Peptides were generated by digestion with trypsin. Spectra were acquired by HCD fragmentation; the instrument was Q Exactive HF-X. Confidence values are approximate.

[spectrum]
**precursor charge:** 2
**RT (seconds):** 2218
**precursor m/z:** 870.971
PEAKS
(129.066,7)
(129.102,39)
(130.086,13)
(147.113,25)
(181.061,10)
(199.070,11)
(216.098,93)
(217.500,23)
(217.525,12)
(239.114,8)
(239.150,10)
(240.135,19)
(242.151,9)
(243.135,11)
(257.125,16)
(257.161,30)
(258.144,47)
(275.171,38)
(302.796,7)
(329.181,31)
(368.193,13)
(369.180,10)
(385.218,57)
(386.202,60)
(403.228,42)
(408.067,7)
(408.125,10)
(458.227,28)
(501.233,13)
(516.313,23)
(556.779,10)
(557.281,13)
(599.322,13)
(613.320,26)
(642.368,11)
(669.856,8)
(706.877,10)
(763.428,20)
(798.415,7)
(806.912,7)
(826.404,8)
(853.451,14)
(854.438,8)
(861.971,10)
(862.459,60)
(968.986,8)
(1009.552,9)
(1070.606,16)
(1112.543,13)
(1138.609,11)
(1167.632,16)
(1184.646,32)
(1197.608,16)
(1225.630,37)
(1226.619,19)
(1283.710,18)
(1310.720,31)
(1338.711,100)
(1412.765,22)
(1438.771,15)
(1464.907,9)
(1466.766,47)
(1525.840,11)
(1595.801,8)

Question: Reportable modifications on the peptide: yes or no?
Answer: No, nothing to report.

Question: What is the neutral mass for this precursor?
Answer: Mass (neutral) 1739.927 Da, computed as (m/z − 1.00728) × 2.

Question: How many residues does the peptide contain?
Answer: The peptide has 15 residues.

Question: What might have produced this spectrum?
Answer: SQLEVNGRNNLIQQK (99%)

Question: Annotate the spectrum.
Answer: 1338.711 -> b12, 216.098 -> b2, 386.202 -> y3-17, 862.459 -> parent-17^2, 385.218 -> y3-18, 1466.766 -> b13, 258.144 -> y2-17, 403.228 -> y3, 129.102 -> y1-18, 275.171 -> y2, 1225.630 -> b11, 1184.646 -> y10, 329.181 -> b3, 1310.720 -> a12, 257.161 -> y2-18, 458.227 -> b4, 613.320 -> b11^2, 147.113 -> y1, 516.313 -> y4, 1412.765 -> y12, 763.428 -> y13^2, 1283.710 -> y11, 257.125 -> internal QQ, 1167.632 -> y10-17, 1070.606 -> y9, 1438.771 -> a13, 130.086 -> y1-17, 1112.543 -> b10, 557.281 -> b10^2 M+1, 642.368 -> y11^2, 1525.840 -> y13, 199.070 -> b2-17, 243.135 -> internal LE, 556.779 -> b10^2, 706.877 -> y12^2, 861.971 -> parent-18^2, 242.151 -> internal QL, 669.856 -> b12^2

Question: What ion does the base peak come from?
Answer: The signal at m/z 1338.711 is annotated b12: the first 12 residues (SQLEVNGRNNLI), charge 1+.

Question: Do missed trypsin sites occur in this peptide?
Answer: 1 skipped, after R8.

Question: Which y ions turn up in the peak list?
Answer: y1, y2, y3, y4, y9, y10, y11, y12 and y13.